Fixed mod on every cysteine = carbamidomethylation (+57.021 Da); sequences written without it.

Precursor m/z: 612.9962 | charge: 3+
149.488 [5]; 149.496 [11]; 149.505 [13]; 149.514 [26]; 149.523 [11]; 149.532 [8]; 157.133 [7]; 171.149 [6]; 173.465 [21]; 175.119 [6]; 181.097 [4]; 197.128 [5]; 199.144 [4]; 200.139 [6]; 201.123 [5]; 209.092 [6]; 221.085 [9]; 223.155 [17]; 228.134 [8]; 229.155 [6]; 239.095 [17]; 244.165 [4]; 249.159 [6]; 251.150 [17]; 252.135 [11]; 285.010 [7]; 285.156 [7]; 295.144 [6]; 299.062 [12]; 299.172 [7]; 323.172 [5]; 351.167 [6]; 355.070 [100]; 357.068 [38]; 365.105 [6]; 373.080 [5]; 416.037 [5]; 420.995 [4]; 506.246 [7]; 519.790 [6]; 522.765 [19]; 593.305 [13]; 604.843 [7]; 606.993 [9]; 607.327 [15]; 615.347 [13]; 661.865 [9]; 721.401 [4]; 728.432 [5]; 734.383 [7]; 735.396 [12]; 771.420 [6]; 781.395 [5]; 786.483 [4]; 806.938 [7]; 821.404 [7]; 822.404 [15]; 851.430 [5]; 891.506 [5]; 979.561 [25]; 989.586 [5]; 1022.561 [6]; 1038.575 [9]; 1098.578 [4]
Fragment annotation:
175.119 → y1+
209.092 → b2-NH3+
351.167 → b4-NH3+
519.790 → y9++
593.305 → y5+
604.843 → y11++
606.993 → p-H2O+++
607.327 → p-NH3+++
661.865 → y12++
721.401 → y6+
735.396 → y13++
781.395 → b8-H2O+
891.506 → y8+
1038.575 → y9+
1098.578 → b11-H2O+
Plausible peptides:
1. QPAAFNGIFGIKPTYGR (0.99)
Mods: none | Molecular formula: C86H129N23O22 | Theoretical neutral mass: 1835.9683 Da | Matched intensity: 17% | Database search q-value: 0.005 | Observed mass: 1835.967 Da | Order not fixed by the main ion series: Q1-A4, G7-I8, G10-I11, P13-G16

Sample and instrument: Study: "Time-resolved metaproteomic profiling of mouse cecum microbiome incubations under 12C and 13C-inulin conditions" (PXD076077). Peptides were generated by digestion with trypsin. Measured on Orbitrap Fusion (HCD).